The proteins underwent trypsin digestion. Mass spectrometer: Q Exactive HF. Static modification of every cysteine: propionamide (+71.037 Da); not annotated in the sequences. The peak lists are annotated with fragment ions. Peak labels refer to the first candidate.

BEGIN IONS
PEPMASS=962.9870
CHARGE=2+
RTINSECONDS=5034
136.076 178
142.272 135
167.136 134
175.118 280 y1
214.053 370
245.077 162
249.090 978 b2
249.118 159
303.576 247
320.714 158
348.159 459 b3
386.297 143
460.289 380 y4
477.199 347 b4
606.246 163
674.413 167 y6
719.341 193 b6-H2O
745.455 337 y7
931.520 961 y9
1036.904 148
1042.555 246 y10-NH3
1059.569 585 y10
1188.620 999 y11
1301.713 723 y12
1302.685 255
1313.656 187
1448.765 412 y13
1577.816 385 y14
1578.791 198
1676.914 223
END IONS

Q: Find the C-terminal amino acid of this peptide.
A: That is arginine (R).

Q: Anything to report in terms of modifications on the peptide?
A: Yes. Modification entry: oxidation on M2.

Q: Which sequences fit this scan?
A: TM[Oxidation]VEFLEQGEATLSVVR (prob. 99%)

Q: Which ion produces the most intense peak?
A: The ion y11 gives the peak at m/z 1188.620; it corresponds to the last 11 residues (EQGEATLSVVR), charge 1+.

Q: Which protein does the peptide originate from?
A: Oxaloacetate tautomerase FAHD2B, mitochondrial (FAHD2B, Q2KIB0), residues 65 to 81; number of other genes with the same peptide: 1.

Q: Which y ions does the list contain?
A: y1, y4, y6, y7, y9, y10, y11, y12, y13 and y14.

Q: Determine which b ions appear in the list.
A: b2, b3 and b4.